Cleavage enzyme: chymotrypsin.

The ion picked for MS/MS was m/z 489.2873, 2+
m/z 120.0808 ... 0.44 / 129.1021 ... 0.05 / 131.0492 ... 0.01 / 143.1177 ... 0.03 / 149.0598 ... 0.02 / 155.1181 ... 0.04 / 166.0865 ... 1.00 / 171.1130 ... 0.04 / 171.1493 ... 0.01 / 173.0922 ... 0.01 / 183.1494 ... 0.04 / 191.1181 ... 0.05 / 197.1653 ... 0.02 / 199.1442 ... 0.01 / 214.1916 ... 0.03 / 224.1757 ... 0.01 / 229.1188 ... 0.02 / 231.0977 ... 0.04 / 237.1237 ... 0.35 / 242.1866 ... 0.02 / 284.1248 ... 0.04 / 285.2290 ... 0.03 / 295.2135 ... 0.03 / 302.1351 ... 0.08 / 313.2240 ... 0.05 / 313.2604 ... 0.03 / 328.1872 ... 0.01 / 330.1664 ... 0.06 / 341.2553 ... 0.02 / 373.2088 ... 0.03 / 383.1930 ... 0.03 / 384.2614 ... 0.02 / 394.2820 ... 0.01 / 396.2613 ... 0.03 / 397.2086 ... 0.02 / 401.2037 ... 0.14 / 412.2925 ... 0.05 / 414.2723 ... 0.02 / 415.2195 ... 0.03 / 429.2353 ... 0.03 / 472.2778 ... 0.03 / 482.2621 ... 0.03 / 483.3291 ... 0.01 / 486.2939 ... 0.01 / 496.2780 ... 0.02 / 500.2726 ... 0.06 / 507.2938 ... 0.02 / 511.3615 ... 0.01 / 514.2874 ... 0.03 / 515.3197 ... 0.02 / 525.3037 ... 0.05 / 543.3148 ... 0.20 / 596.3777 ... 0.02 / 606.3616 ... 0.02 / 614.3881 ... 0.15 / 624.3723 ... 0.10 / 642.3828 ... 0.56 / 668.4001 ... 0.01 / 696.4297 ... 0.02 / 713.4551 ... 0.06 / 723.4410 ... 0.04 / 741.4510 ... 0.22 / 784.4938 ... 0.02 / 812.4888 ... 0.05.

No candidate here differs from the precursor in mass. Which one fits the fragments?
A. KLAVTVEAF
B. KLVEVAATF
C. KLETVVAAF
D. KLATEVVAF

KLATEVVAF, option D. Matched b and y ions per candidate: 7 for A, 4 for B, 6 for C and 9 for D.

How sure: 99%
Peaks accounted for: 166.0865 y1 | 642.3828 b6 | 120.0808 Imm-F | 237.1237 y2 | 741.4510 b7 | 543.3148 b5 | 614.3881 a6 | 401.2037 int ATEV | 624.3723 b6-H2O | 302.1351 int ATE | 713.4551 a7 | 330.1664 int TEV | 313.2240 b3 | 525.3037 b5-H2O | 812.4888 b8 | 171.1130 int VA | 284.1248 int ATE-H2O | 723.4410 b7-H2O | 231.0977 int TE | 295.2135 b3-H2O | 415.2195 int LATE | 214.1916 a2 | 429.2353 int TEVV | 396.2613 b4-H2O | 143.1177 int VA-CO | 285.2290 a3 | 414.2723 b4 | 515.3197 a5 | 229.1188 int EV | 242.1866 b2 | 784.4938 a8 | 173.0922 int AT | 328.1872 int EVV | 224.1757 b2-H2O | 199.1442 int VV | 171.1493 int VV-CO